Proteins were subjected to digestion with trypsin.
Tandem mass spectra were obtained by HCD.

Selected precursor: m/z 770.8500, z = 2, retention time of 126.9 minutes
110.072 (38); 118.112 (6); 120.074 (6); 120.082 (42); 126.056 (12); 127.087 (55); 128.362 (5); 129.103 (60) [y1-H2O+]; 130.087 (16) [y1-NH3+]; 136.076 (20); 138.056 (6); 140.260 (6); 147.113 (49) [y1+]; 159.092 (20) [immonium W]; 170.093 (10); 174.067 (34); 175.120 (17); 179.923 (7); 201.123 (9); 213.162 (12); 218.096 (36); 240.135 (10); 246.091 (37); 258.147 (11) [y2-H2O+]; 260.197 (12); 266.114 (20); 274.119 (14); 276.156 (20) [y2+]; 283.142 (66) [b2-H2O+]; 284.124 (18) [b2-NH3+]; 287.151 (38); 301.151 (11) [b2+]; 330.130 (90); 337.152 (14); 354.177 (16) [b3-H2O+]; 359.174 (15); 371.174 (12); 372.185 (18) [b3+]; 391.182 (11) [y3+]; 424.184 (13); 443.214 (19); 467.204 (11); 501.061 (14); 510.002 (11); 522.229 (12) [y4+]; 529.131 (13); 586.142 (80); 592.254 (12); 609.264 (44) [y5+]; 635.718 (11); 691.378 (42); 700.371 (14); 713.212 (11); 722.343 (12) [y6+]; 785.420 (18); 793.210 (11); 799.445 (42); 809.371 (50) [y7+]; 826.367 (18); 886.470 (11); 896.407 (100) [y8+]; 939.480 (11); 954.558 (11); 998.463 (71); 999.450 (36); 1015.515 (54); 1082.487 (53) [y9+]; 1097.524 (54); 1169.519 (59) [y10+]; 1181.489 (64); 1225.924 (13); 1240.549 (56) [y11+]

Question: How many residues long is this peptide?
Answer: It has 13 residues.

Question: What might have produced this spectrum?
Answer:
1) (carb)-EKASWSSLSMDEK - confident

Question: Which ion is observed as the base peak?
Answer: m/z 896.407 is assigned as y8+, that is, the last 8 residues (SSLSMDEK), charge 1+.